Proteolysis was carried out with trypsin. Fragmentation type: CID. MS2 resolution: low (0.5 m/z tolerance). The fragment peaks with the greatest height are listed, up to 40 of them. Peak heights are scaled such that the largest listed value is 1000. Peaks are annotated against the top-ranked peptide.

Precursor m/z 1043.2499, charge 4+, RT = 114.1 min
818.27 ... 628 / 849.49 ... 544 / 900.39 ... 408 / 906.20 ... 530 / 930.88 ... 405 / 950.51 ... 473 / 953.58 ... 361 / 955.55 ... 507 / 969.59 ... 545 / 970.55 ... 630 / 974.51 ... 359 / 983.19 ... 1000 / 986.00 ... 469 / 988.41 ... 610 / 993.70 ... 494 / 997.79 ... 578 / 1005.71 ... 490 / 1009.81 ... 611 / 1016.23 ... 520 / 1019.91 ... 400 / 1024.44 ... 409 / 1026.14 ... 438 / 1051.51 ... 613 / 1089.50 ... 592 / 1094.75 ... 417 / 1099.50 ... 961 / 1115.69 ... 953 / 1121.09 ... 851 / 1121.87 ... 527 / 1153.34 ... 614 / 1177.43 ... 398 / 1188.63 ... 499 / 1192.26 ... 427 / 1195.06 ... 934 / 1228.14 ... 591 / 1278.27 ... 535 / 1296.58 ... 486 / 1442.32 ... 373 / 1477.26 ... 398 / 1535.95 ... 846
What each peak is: 818.27 is y7; 1051.51 is b19²⁺; 988.41 is y9; 950.51 is b8; 1442.32 is b26²⁺
Putative peptide: WRPPDQIGAAGLDGYVLEYCFEGTEDWIVANTDLIDK
Estimated confidence: 0.60
Close rivals: none of these - 0.40
Observed mass: 4168.970 Da